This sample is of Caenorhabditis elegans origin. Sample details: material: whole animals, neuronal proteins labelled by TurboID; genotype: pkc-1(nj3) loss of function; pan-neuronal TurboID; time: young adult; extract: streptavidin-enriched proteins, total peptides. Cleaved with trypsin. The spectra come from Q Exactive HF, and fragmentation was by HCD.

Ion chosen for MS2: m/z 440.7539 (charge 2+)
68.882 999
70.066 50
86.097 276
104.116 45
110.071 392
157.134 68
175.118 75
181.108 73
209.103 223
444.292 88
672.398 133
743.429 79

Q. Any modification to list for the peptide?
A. The answer is no.

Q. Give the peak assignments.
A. 86.097 immonium L/I | 110.071 immonium H | 175.118 y1 | 181.108 a2 | 209.103 b2 | 444.292 y4 | 672.398 y6 | 743.429 y7

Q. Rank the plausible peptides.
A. HALDGLVR (99%)

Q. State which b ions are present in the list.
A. b2.